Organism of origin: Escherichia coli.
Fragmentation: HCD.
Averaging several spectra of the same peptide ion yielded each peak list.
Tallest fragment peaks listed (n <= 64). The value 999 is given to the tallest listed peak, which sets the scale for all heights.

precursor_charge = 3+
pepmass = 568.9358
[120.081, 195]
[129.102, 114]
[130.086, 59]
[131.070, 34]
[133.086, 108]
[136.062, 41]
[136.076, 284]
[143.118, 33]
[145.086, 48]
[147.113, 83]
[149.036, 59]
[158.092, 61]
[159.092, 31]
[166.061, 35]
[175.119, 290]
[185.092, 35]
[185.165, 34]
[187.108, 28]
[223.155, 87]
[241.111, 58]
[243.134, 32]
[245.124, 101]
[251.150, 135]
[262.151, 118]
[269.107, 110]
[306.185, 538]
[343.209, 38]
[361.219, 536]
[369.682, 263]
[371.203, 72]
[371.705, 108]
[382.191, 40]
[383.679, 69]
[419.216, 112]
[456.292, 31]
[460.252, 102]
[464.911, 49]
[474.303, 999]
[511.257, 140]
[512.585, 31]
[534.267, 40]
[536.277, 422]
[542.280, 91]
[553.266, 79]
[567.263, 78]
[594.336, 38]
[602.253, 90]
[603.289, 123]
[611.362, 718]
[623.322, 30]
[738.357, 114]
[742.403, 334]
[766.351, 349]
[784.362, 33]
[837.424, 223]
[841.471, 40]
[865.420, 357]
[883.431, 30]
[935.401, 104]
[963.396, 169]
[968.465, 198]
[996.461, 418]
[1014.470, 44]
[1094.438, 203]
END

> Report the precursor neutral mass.
First m/z − 1.00728, then × 3: 1703.786 Da.

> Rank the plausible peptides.
VDRYS[Phospho]YVMHLVSR (99%)

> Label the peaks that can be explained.
136.076 Imm-Y | 158.092 y1-NH3 | 175.119 y1 | 187.108 a2 | 223.155 internal-HL-CO | 241.111 internal-MH-CO | 245.124 y2-NH3 | 251.150 internal-HL | 262.151 y2 | 269.107 internal-MH | 306.185 y5²⁺ | 343.209 a3 | 361.219 y3 | 371.203 b3 | 371.705 y6²⁺ | 382.191 internal-MHL | 383.679 b6-H3PO4²⁺ | 456.292 y4-H2O | 474.303 y4 | 534.267 b4 | 536.277 precursor-H3PO4³⁺ | 567.263 b9-H3PO4²⁺ | 594.336 y5-NH3 | 603.289 b5-H3PO4 | 611.362 y5 | 742.403 y6 | 766.351 b6-H3PO4 | 841.471 y7 | 865.420 b7-H3PO4 | 935.401 a7 | 963.396 b7 | 996.461 b8-H3PO4 | 1094.438 b8